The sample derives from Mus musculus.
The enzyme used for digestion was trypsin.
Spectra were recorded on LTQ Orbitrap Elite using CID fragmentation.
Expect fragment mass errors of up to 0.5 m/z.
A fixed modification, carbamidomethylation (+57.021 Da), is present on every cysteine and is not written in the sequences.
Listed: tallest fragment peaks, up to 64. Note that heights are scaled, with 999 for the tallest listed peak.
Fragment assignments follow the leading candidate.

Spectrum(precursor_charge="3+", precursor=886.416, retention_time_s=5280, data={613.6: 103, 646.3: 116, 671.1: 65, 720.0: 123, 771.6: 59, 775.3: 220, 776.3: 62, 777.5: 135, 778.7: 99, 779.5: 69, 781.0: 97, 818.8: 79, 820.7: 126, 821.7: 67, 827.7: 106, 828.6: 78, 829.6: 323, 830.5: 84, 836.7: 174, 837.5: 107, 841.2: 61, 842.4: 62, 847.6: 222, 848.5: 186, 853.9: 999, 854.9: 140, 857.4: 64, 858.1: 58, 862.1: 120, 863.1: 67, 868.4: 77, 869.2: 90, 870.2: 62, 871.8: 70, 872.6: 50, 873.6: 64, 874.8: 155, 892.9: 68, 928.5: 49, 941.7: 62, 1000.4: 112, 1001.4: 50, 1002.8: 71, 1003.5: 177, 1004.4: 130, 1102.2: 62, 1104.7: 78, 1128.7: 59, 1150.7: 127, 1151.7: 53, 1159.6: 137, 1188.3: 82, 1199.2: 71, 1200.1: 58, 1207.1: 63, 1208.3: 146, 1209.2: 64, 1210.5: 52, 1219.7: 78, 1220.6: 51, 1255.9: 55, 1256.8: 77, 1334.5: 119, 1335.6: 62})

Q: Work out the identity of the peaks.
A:
- 646.3: y6
- 775.3: y7
- 1003.5: y9
- 1219.7: y11
- 1334.5: y12
- 781.0: y14++
- 829.6: y15++
- 1208.3: y21++
- 1000.4: b8
- 1210.5: b10
- 720.0: b12++
- 777.5: b13++
- 827.7: b14++
- 869.2: b7-H2O
- 613.6: b11-H3PO4++
- 671.1: b12-H3PO4++
- 836.7: b15-H3PO4++
- 892.9: b16-H3PO4++
- 1207.1: b22-H3PO4++
- 1150.7: y20++ or b21-H3PO4++
- 853.9: p-H3PO4+++
- 776.3: y7 isotope
- 1001.4: b8 isotope
- 1004.4: y9 isotope
- 1220.6: y11 isotope
- 1335.6: y12 isotope

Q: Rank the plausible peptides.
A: IEDS[Phospho]QPHIPLIDDTDLEEDAALK
Confidence: 0.99

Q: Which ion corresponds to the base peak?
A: mz=853.9; ion=p-H3PO4+++; description=the whole peptide after loss of phosphoric acid

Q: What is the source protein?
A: Plasma membrane calcium-transporting ATPase 2 (Atp2b2, Q9R0K7), residues 1130 to 1152.